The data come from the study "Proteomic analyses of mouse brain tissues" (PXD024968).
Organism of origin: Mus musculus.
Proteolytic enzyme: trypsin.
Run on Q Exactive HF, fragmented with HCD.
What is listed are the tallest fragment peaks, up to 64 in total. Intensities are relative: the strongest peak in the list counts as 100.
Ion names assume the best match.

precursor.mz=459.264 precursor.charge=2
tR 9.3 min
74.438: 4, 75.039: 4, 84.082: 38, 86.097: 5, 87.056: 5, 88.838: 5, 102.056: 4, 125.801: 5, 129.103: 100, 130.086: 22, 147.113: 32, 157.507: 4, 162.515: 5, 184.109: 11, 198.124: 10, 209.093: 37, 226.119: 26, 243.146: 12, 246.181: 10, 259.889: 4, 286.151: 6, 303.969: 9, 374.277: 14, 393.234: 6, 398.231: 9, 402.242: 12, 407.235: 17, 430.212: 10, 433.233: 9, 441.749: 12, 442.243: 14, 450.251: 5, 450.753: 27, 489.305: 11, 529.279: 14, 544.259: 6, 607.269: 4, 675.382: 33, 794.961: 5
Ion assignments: {"147.113": "y1 +K", "246.181": "y2 +V", "374.277": "y3 +K", "489.305": "y4 +D", "675.382": "y5 +W", "402.242": "y6++ +K", "243.146": "b2 +NK", "544.259": "b4 +WD", "129.103": "y1-H2O", "130.086": "y1-NH3", "393.234": "y6-H2O++", "226.119": "b2-NH3", "87.056": "a1", "450.753": "p-NH3++", "430.212": "internal-KWD", "529.279": "internal-WDKV", "84.082": "Imm-K-NH3"}
Best candidate: NKWDKVK
ID confidence: 0.99
Mods: none | Formula: C42H68N12O11 | Matched intensity: 67% | Measured neutral mass: 916.513 Da | Order not shown by the fragments: none